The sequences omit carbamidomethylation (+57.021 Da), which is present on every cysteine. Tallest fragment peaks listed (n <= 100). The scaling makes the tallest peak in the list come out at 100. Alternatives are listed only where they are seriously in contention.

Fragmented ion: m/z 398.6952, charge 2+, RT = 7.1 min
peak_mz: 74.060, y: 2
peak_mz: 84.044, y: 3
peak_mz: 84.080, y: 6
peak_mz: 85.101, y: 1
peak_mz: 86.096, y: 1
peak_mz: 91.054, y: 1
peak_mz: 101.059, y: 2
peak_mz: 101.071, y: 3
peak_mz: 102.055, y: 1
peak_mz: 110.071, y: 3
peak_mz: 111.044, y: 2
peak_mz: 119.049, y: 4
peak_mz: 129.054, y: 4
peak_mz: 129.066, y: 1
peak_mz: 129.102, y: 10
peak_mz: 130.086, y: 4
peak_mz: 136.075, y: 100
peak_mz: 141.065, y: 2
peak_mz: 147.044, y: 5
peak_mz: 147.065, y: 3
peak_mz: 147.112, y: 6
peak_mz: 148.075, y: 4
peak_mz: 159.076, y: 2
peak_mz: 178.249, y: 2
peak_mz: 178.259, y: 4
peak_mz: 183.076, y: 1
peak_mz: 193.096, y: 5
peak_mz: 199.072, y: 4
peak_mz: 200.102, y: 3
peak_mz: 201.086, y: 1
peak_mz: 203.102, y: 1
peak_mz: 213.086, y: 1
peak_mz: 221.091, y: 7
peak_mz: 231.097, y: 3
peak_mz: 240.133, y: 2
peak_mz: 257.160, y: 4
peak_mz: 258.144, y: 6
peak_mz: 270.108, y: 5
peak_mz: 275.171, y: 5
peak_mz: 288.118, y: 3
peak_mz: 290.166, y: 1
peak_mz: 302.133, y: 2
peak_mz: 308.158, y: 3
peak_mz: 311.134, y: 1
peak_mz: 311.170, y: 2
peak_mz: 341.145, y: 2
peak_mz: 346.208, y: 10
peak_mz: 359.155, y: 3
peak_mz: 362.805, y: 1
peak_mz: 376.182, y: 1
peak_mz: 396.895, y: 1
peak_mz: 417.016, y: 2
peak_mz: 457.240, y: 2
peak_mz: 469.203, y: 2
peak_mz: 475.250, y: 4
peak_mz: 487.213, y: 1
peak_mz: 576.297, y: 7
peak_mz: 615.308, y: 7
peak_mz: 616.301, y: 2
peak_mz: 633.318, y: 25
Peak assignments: y1 = 147.112; y2 = 275.171; y3 = 346.208; y4 = 475.250; y5 = 576.297; y6 = 633.318; b2 = 221.091; y1-H2O = 129.102; y1-NH3 = 130.086; y2-H2O = 257.160; y2-NH3 = 258.144; y4-H2O = 457.240; y6-H2O = 615.308; y6-H2O^2+ = 308.158; a2 = 193.096; internal GT-H2O = 141.065; internal GT = 159.076; internal EA-H2O = 183.076; internal AQ = 200.102; internal EA = 201.086; internal TE-CO = 203.102; internal TE-H2O = 213.086; internal TE = 231.097; internal GTE-H2O = 270.108; internal GTE = 288.118; internal TEA = 302.133; internal GTEA = 359.155; T immonium = 74.060; E-H2O immonium = 84.044; K-NH3 immonium = 84.080; Q immonium = 101.071; E immonium = 102.055; Y immonium = 136.075
Interpretation: YGTEAQK
Estimated confidence: 0.99
PTMs: none
Calculated monoisotopic mass: 795.3763 Da
Matched intensity: 80%
Bonds covered: 6 of 6
Protein match: Acyl-CoA dehydrogenase family member 10 (ACAD10, Q6JQN1)
Location: 770-776
Protein's organism: Homo sapiens
Precursor neutral mass: 795.376 Da
Residues the ladder does not order: none

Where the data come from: Sample origin: Homo sapiens. The study examines how ACAD10 and ACAD11 metabolize 4-hydroxy fatty acids and how ACAD10 is internally cleaved during maturation. This dataset contains proteomic analysis of HA-tagged ACAD10 pulled down from HepG2 cells, used to map the internal cleavage site of ACAD10 by searching with trypsin or GluC (semi-specific) digestion settings. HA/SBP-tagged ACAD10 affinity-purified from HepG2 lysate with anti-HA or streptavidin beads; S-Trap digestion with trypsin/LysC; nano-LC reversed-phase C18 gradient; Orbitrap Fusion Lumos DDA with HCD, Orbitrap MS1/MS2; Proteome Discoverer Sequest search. Experimental condition: material: cell lysate affinity pull-down; extract: anti-HA pull-down. Digest: trypsin. The peptide ions were fragmented by HCD; the mass spectrometer was Orbitrap Fusion Lumos.